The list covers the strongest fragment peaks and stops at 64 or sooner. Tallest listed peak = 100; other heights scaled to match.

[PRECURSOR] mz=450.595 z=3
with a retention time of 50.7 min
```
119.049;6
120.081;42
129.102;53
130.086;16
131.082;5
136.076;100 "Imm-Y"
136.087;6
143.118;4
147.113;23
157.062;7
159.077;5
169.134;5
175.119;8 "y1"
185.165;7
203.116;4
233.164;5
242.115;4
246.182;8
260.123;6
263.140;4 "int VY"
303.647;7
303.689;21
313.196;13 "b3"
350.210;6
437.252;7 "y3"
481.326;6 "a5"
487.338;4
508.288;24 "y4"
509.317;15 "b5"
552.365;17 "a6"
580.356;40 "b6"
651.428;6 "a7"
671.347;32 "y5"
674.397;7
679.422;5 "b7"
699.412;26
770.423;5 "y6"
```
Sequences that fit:
* RGVPVAVYAYVR: very strong, 99%
PTMs: none
Formula: C63H100N18O15
Calculated monoisotopic mass: 1348.7616 Da
Explained intensity: 50%
Backbone bonds with an ion: 7 of 11
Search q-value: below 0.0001
Organism: Streptococcus mutans
Measured neutral mass: 1348.763 Da
Order taken from the database: R1-V3, P4-V5, Y10-V11

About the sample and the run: The material is from Streptococcus mutans serotype C. Experimental condition: material: cytoplasmic membrane; medium: Terleckyj defined medium; genotype: wild type. Enzymatic digestion was performed using trypsin. The data come from Q Exactive HF.